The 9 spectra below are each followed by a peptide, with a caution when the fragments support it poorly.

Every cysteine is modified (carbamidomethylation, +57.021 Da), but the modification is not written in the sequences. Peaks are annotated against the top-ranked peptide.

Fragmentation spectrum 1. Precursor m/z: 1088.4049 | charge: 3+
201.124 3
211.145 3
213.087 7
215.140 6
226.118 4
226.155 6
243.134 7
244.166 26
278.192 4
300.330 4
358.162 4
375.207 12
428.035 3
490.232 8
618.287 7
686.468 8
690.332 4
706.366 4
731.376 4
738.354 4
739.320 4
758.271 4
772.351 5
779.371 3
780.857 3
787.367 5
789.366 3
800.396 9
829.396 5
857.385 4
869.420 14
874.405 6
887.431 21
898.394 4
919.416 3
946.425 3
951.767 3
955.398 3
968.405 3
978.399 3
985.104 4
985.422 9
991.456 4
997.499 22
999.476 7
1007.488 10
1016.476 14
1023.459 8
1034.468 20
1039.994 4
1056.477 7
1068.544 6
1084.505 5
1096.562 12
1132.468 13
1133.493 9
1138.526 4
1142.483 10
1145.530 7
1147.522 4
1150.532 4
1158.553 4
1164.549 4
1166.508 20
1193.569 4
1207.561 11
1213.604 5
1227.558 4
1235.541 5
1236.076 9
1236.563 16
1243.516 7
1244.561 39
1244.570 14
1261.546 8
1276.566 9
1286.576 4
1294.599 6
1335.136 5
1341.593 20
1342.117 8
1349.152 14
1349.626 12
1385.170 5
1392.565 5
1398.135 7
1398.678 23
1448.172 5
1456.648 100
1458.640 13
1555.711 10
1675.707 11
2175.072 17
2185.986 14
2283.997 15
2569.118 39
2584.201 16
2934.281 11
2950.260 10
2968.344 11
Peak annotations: 244.166 y(2) +PK, 375.207 y(3) +M, 490.232 y(4) +D, 618.287 y(5) +Q, 731.376 y(6) +L, 1132.468 y(9) +FSS[Phospho], 1392.565 y(11) +ME, 243.134 b(2) +LE, 358.162 b(3) +D, 1166.508 b(10), 226.155 y(2)-H2O, 800.396 y(7)-H3PO4, 887.431 y(8)-H3PO4, 1243.516 y(10)-H2O, 978.399 b(8)-H2O, 997.499 b(9)-H3PO4, 1068.544 b(10)-H3PO4, 1235.541 b(11)-H3PO4, 739.320 b(13)-H3PO4++, 215.140 a(2)
Top candidate: LEDS[Phospho]EVRSVAS[Phospho]NQS[Phospho]EMEFSS[Phospho]LQDMPK - low; LEDSEVRS[Phospho]VAS[Phospho]NQS[Phospho]EMEFSS[Phospho]LQDMPK - low
The peaks do not settle the modification site.

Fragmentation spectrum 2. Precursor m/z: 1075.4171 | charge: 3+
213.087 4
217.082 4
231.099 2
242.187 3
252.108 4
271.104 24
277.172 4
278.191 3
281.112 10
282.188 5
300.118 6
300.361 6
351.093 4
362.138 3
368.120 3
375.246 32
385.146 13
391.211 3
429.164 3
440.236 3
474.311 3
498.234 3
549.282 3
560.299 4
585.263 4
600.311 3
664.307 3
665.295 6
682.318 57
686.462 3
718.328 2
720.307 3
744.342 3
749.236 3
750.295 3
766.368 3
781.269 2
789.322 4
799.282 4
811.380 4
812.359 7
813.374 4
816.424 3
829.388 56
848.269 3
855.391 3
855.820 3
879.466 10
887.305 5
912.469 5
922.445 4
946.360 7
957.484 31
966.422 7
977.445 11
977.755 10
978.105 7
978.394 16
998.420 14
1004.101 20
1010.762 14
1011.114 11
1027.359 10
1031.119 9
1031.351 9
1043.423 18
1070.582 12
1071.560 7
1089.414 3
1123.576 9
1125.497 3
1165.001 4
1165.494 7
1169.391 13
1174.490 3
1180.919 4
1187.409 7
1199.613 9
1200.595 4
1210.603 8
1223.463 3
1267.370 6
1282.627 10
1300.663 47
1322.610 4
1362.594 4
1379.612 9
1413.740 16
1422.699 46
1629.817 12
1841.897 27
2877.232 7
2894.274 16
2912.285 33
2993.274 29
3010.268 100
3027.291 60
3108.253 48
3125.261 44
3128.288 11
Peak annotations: 271.104 y(2) +HD, 385.146 y(3) +N, 498.234 y(4) +I, 585.263 y(5) +S, 682.318 y(6) +P, 829.388 y(7) +F, 957.484 y(8) +K, 1070.582 y(9) +L, 1199.613 y(10) +E, 600.311 y(10)++, 1300.663 y(11) +T, 1413.740 y(12) +I, 1629.817 y(14) +SE, 1841.897 y(16) +PD, 217.082 b(2) +DT, 368.120 y(3)-NH3, 664.307 y(6)-H2O, 665.295 y(6)-NH3, 811.380 y(7)-H2O, 812.359 y(7)-NH3, 362.138 b(3)-H2O, 720.307 b(6)-H3PO4, 887.305 b(7)-H3PO4, 1031.351 b(9)-H3PO4, 749.236 b(13)-H3PO4++, 2993.274 b(26)-H3PO4, 300.118 internal-PDS, 429.164 internal-PDSE, 549.282 internal-PSINH
Top candidate: DTYS[Phospho]DRS[Phospho]GSSS[Phospho]PDSEITELKFPSINHD - low; DTYS[Phospho]DRSGS[Phospho]SS[Phospho]PDSEITELKFPSINHD - very low; DTYS[Phospho]DRS[Phospho]GSS[Phospho]SPDSEITELKFPSINHD - very low; DTYS[Phospho]DRSGSS[Phospho]S[Phospho]PDSEITELKFPSINHD - very low
The peaks do not settle the modification site.

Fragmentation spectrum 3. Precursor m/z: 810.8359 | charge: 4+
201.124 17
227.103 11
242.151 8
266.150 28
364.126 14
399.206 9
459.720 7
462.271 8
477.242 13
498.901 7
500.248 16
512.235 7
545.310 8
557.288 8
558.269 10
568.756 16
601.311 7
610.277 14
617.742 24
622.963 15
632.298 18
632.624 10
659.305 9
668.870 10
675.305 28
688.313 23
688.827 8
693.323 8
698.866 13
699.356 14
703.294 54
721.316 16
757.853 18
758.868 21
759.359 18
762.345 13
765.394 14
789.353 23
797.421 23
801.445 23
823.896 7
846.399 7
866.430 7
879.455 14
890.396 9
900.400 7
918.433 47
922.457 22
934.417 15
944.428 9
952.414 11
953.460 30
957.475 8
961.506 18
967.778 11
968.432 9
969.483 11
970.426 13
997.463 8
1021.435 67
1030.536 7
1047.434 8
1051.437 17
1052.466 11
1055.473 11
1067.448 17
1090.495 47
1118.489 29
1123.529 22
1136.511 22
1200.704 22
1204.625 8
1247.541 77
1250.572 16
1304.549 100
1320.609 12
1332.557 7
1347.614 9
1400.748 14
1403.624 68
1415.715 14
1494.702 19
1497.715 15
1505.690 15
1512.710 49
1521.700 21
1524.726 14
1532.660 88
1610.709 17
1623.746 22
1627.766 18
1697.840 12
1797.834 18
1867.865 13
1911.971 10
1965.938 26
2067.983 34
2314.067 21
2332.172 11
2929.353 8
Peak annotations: 399.206 y(3) +HDK, 500.248 y(4) +T, 797.421 y(7) +PSL, 1051.437 y(9) +SS[Phospho], 1610.709 y(14), 201.124 b(2) +SL, 558.269 b(5) +GYH, 789.353 b(8) +GSS, 952.414 b(9) +Y, 866.430 y(8)-H3PO4, 953.460 y(9)-H3PO4, 477.242 y(9)-H3PO4++, 1512.710 y(14)-H3PO4, 1797.834 y(17)-H3PO4, 1052.466 y(19)-H2O++, 934.417 b(9)-H2O, 1021.435 b(10)-H3PO4, 1118.489 b(11)-H3PO4, 1247.541 b(12)-H3PO4, 1304.549 b(13)-H3PO4, 1403.624 b(14)-H3PO4, 1532.660 b(15)-H3PO4, 364.126 internal-PVS[Phospho], 512.235 internal-PEGVE
Top candidate: SLGYHGSSYS[Phospho]PEGVEPVS[Phospho]PVSS[Phospho]PSLTHDK - fairly high; SLGYHGSSYS[Phospho]PEGVEPVS[Phospho]PVS[Phospho]SPSLTHDK - very low
The peaks do not settle the modification site.
Mass error: +0.2 ppm | Residues whose order the peaks leave open: S1-L2, G3-H5, G6-S8, S10-E15, P16-V20, S21-S22, P23-L25, H27-K29

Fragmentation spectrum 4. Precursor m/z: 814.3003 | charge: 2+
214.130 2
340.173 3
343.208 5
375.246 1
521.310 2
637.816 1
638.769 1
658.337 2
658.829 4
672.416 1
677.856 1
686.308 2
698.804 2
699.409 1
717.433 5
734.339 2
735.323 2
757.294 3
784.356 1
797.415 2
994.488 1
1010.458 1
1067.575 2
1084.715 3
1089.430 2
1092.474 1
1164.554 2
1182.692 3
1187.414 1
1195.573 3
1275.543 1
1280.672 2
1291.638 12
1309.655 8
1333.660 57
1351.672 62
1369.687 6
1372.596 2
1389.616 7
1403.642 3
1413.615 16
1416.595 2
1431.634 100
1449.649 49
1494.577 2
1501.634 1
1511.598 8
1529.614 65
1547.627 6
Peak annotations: 343.208 y(3) +PAR, 214.130 b(2) +RG, 735.323 y(6)-H3PO4, 1092.474 y(9)-H3PO4, 340.173 b(4)-H3PO4, 1187.414 b(10)-H3PO4
Top candidate: RGGS[Phospho]GYHS[Phospho]RS[Phospho]PAR - medium; RGGS[Phospho]GY[Phospho]HSRS[Phospho]PAR - very low
The peaks do not settle the modification site.

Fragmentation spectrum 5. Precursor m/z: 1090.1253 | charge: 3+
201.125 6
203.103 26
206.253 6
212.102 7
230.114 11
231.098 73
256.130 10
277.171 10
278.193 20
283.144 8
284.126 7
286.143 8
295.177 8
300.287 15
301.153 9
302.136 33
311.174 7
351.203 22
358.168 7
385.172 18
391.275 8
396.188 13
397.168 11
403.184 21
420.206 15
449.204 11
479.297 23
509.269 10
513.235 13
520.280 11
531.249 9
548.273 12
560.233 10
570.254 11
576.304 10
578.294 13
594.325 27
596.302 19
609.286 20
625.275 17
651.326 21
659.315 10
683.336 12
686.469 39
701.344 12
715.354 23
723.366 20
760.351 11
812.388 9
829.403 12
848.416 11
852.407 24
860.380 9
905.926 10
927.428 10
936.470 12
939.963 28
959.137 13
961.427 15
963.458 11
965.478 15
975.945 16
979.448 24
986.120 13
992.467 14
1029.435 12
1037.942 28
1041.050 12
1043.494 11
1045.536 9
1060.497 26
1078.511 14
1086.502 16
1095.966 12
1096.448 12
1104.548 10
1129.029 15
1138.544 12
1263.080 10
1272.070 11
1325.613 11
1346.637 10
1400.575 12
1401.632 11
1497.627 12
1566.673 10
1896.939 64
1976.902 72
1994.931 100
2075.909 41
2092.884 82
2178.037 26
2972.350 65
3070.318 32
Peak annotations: 351.203 y(3) +GFK, 479.297 y(4) +K, 594.325 y(5) +D, 723.366 y(6) +E, 852.407 y(7) +E, 965.478 y(8) +L, 231.098 b(2) +TE, 302.136 b(3) +A, 403.184 b(4) +T, 531.249 b(5) +Q, 701.344 b(7) +GL, 979.448 b(9) +DY, 1078.511 b(10) +V, 576.304 y(5)-H2O, 2092.884 y(19)-H3PO4, 284.126 b(3)-H2O, 385.172 b(4)-H2O, 513.235 b(5)-H2O, 570.254 b(6)-H2O, 683.336 b(7)-H2O, 961.427 b(9)-H2O, 1060.497 b(10)-H2O, 203.103 a(2), 212.102 internal-AGT-H2O, 230.114 internal-AGT, 256.130 internal-PSA, 301.153 internal-ATQ, 449.204 internal-GLDY
Top candidate: TEATQGLDYVPSAGTIS[Phospho]PTS[Phospho]S[Phospho]LEEDKGFK - very low; TEATQGLDYVPSAGTIS[Phospho]PT[Phospho]SS[Phospho]LEEDKGFK - very low; TEATQGLDYVPSAGTIS[Phospho]PT[Phospho]S[Phospho]SLEEDKGFK - very low; TEATQGLDYVPSAGT[Phospho]IS[Phospho]PTS[Phospho]SLEEDKGFK - very low
The peaks do not settle the modification site.

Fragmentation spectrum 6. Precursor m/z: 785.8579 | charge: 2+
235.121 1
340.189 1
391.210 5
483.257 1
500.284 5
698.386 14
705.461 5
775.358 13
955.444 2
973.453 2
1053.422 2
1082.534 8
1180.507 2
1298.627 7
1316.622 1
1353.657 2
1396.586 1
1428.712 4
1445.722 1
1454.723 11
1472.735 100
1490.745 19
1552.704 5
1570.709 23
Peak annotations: 500.284 y(4), 698.386 y(6) +PT, 1180.507 y(10), 391.210 b(3) +FSR, 483.257 y(4)-NH3, 1082.534 y(10)-H3PO4, 775.358 b(7)-H3PO4, 973.453 b(9)-H3PO4, 1053.422 b(9)-H2O, 1298.627 b(12)-H3PO4, 1570.709 prec
Top candidate: FSRPSMS[Phospho]PTPLDR - medium; FSRPS[Phospho]MSPTPLDR - very low
The peaks do not settle the modification site.

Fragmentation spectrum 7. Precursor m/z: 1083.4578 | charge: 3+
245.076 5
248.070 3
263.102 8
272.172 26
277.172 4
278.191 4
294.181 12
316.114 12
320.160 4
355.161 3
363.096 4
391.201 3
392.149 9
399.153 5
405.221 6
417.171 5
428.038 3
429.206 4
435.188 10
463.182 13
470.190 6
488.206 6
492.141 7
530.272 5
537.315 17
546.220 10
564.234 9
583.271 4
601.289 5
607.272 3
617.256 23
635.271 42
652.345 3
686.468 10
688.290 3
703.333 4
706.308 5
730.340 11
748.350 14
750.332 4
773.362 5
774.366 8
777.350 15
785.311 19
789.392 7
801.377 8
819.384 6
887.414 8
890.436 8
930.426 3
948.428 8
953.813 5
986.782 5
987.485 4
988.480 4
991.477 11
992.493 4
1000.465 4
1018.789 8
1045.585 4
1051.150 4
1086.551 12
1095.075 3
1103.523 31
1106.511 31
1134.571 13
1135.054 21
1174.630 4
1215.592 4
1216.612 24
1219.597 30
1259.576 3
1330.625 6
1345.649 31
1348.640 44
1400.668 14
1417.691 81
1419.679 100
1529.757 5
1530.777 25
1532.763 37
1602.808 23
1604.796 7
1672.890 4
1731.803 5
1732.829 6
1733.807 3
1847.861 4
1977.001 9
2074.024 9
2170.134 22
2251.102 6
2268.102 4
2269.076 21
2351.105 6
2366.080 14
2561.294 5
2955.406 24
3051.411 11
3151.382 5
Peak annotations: 272.172 y(2) +PR, 1000.465 y(8), 2366.080 y(20), 248.070 b(2) +SC, 363.096 b(3) +D, 492.141 b(4) +E, 537.315 y(5)-H3PO4, 652.345 y(6)-H3PO4, 789.392 y(7)-H3PO4, 435.188 y(7)-H2O++, 1672.890 y(15)-H3PO4, 2074.024 y(18)-H3PO4, 2268.102 y(20)-H3PO4, 1134.571 y(20)-H3PO4++, 785.311 b(7)-H3PO4, 607.272 b(11)-H3PO4++
Top candidate: SCDEPLT[Phospho]PPPHS[Phospho]PTSMLQLIHDPVS[Phospho]PR - fairly high
Mass error: -0.2 ppm | Residues whose order the peaks leave open: S1-C2, P5-T7, P8-L19, I20-S25, P26-R27

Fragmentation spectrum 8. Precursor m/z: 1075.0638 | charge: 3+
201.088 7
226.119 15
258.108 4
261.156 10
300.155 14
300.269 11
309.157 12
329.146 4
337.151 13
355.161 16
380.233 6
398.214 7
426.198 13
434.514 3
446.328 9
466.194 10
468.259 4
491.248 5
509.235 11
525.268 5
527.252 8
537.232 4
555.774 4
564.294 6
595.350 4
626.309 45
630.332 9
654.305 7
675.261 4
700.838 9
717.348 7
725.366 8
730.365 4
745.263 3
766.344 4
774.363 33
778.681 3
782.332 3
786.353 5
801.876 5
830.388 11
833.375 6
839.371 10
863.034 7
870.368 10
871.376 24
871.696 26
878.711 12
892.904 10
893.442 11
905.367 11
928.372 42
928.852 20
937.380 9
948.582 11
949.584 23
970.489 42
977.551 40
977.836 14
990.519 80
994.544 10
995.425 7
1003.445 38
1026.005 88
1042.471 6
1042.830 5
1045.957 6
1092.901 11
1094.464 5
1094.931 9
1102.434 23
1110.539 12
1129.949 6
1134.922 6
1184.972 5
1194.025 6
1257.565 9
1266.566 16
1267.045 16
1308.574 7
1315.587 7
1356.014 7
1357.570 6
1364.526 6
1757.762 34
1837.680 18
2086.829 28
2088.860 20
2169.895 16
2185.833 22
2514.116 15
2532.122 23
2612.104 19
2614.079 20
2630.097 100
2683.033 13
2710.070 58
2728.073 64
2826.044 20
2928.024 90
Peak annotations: 261.156 y(2) +NK, 398.214 y(3) +H, 626.309 y(5) +PM, 725.366 y(6) +V, 990.519 y(9) +PPA, 564.294 y(10)++ +H, 700.838 y(13)++ +GSE, 300.155 b(3) +VAE, 525.268 b(6) +PGA, 654.305 b(7) +E, 1110.539 y(10)-NH3, 555.774 y(10)-NH3++, 892.904 y(17)-H3PO4++, 2826.044 y(26)-H3PO4
Top candidate: VAEPGAEAT[Phospho]S[Phospho]S[Phospho]TGEES[Phospho]GSEHPPAVPMHNK - low; VAEPGAEAT[Phospho]S[Phospho]ST[Phospho]GEES[Phospho]GSEHPPAVPMHNK - very low; VAEPGAEATS[Phospho]S[Phospho]T[Phospho]GEES[Phospho]GSEHPPAVPMHNK - very low; VAEPGAEAT[Phospho]SS[Phospho]T[Phospho]GEES[Phospho]GSEHPPAVPMHNK - very low
The peaks do not settle the modification site.

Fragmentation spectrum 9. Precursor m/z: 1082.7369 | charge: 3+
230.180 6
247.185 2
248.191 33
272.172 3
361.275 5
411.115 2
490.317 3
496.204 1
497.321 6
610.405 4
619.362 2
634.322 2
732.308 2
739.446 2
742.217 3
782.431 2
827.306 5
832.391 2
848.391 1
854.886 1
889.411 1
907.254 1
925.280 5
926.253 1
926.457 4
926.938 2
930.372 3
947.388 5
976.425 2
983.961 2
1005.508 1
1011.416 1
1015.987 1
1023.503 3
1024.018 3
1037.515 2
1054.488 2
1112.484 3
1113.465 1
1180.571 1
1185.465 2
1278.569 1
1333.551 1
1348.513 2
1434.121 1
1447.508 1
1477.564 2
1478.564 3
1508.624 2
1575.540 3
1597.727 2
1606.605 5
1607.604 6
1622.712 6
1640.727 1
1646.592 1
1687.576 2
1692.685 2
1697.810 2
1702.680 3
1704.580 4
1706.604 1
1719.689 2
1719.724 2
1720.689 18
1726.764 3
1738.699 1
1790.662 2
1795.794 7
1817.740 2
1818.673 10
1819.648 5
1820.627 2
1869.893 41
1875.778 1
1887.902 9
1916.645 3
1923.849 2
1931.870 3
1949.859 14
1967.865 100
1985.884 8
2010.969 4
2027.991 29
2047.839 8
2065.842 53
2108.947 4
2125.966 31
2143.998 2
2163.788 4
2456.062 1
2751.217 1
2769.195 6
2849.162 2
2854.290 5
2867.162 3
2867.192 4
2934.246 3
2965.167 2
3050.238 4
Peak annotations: 272.172 y(2) +PR, 497.321 y(4) +PK, 610.405 y(5) +L, 739.446 y(6) +E, 1278.569 y(10), 1112.484 y(18)++, 1931.870 y(16)-H3PO4, 2125.966 y(18)-H3PO4, 1333.551 y(22)-H3PO4++, 925.280 b(8)-H3PO4
Top candidate: IS[Phospho]DSES[Phospho]EDPPRNQAS[Phospho]DS[Phospho]ENEELPKPR - low; ISDS[Phospho]ES[Phospho]EDPPRNQAS[Phospho]DS[Phospho]ENEELPKPR - very low; IS[Phospho]DS[Phospho]ESEDPPRNQAS[Phospho]DS[Phospho]ENEELPKPR - very low
The peaks do not settle the modification site.

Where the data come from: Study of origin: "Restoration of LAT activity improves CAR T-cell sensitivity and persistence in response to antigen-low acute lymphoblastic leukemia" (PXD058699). Material from Homo sapiens was analysed. SDS/TCEP lysis, SP3 digestion with Lys-C/trypsin, TiO2 then Fe-NTA phosphopeptide enrichment, high-pH C18 fractionation into 12 concatenated fractions; SILAC (light/medium/heavy) analysed on Q Exactive HF-X. Peptides were produced with trypsin as the protease. The peptides were measured on Q Exactive HF-X. Where isotope peaks gave a fragment's charge, it was converted to its singly charged m/z.